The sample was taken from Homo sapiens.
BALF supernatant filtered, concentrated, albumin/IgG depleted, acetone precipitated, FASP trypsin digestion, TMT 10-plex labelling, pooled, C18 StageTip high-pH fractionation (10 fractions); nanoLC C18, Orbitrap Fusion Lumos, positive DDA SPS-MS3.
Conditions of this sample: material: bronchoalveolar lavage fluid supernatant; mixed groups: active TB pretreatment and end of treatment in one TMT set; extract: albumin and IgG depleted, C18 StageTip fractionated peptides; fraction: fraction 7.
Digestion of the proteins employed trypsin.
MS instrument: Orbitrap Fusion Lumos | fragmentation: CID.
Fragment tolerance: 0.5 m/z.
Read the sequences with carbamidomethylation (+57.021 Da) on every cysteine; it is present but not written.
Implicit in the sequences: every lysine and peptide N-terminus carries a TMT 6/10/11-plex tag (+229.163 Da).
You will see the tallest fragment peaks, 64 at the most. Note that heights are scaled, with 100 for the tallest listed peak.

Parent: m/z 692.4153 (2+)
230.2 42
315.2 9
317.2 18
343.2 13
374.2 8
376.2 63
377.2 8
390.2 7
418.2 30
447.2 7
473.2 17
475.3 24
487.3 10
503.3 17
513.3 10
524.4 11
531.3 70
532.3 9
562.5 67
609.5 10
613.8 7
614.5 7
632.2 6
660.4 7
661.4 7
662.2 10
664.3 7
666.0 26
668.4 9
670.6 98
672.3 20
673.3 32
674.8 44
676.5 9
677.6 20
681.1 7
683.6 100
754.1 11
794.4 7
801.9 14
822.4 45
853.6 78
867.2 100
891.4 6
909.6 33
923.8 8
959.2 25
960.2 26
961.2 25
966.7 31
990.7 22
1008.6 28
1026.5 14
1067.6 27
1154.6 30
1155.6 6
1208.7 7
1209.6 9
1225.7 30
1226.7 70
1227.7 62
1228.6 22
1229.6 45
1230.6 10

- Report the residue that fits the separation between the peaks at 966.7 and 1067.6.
  Difference 100.9, in line with threonine (T) (residue mass 101.0).

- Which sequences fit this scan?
    STLYQSVK (confident, 99%)

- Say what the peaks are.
  317.2 is b1 | 376.2 is y1 | 377.2 is y1 13C | 390.2 is a2 | 418.2 is b2 | 475.3 is y2 | 503.3 is a3 | 513.3 is b3-H2O | 531.3 is b3 | 532.3 is b3 13C | 562.5 is y3 | 676.5 is b4-H2O | 683.6 is p-H2O++ | 794.4 is a5 | 822.4 is b5 | 853.6 is y5 | 891.4 is b6-H2O | 909.6 is b6 | 966.7 is y6 | 1008.6 is b7 | 1067.6 is y7

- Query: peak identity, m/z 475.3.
  At m/z 475.3 the ion is y2, which denotes the last 2 residues (VK), charge 1+.